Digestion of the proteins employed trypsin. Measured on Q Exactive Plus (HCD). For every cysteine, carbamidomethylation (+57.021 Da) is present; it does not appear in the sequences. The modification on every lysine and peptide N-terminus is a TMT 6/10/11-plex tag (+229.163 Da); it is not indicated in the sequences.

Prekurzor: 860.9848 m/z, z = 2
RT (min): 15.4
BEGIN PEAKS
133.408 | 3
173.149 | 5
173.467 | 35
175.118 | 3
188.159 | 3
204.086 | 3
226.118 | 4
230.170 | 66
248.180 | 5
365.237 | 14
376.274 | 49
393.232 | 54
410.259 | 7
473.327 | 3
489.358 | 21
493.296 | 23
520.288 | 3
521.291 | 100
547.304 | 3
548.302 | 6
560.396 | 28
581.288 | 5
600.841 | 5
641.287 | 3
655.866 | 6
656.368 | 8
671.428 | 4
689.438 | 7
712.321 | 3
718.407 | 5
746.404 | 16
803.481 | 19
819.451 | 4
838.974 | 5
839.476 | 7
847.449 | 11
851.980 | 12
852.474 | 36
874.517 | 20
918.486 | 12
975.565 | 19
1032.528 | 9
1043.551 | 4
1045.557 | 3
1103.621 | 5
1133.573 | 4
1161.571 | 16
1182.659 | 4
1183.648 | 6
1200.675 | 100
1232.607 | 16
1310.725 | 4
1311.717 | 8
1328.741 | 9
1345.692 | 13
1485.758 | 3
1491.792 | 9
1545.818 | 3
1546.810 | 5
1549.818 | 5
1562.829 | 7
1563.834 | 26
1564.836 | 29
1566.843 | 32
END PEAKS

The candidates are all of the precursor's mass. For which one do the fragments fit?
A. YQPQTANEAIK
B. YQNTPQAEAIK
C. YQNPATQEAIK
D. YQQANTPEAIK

YQPQTANEAIK, candidate A. The matched b and y ions number 20 for A, 14 for B, 13 for C and 13 for D.

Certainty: 99%
Interpreted peaks: 521.291 -> b(2), 1200.675 -> y(9), 230.170 -> intact tag, 393.232 -> b(1), 376.274 -> y(1), 852.474 -> parent-NH3^2, 560.396 -> y(3), 493.296 -> a(2), 489.358 -> y(2), 874.517 -> y(6), 975.565 -> y(7), 803.481 -> y(5), 1232.607 -> b(9), 1161.571 -> b(8), 746.404 -> b(4), 365.237 -> a(1), 1345.692 -> b(10), 851.980 -> parent-H2O^2, 918.486 -> b(6), 847.449 -> b(5), 1032.528 -> b(7), 1328.741 -> y(10), 656.368 -> y(10)-H2O^2 iso1, 1311.717 -> y(10)-NH3, 689.438 -> y(4), 655.866 -> y(10)-H2O^2, 1183.648 -> y(9)-NH3, 600.841 -> y(9)^2, 1103.621 -> y(8), 718.407 -> a(4), 226.118 -> internal QP, 1182.659 -> y(9)-H2O, 819.451 -> a(5), 1310.725 -> y(10)-H2O, 671.428 -> y(4)-H2O, 1133.573 -> a(8), 641.287 -> internal PQTANE